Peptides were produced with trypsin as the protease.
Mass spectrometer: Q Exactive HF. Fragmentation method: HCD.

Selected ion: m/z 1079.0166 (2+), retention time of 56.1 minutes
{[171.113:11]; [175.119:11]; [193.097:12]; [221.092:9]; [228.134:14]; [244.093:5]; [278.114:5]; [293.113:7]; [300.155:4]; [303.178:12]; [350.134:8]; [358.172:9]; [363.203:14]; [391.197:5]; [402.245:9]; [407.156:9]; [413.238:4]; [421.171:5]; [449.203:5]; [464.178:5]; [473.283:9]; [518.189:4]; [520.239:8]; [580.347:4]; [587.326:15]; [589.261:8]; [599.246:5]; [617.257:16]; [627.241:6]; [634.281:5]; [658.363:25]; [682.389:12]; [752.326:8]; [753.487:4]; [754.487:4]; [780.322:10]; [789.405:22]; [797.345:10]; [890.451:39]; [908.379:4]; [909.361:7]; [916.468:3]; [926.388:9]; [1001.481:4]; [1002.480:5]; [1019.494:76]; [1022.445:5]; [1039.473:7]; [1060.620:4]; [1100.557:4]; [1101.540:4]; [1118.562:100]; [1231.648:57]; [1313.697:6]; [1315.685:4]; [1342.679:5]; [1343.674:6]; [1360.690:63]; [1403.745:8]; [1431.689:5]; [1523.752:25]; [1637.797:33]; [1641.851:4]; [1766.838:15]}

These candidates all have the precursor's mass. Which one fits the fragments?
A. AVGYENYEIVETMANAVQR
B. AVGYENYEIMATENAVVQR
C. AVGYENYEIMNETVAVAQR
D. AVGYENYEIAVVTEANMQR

Answer: A, AVGYENYEIVETMANAVQR.

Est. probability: 0.99
Explained peaks: b2 (171.113); y1 (175.119); GY-28 internal (193.097); GY internal (221.092); b3 (228.134); EN internal (244.093); NY internal (278.114); YE internal (293.113); y2 (303.178); GYE internal (350.134); a4 (363.203); b4 (391.197); y3 (402.245); YEN internal (407.156); VGYE internal (449.203); GYEN internal (464.178); y4 (473.283); b5 (520.239); y5 (587.326); b6-17 (617.257); b6 (634.281); y6 (658.363); b7-17 (780.322); y7 (789.405); b7 (797.345); y8 (890.451); b8-18 (908.379); b8-17 (909.361); b8 (926.388); y9-18 (1001.481); y9-18+i (1002.480); y9 (1019.494); b9-17 (1022.445); b9 (1039.473); y10-18 (1100.557); y10-17 (1101.540); y10 (1118.562); y11 (1231.648); y12-18 (1342.679); y12-17 (1343.674); y12 (1360.690); y13 (1523.752); y14 (1637.797); y15 (1766.838)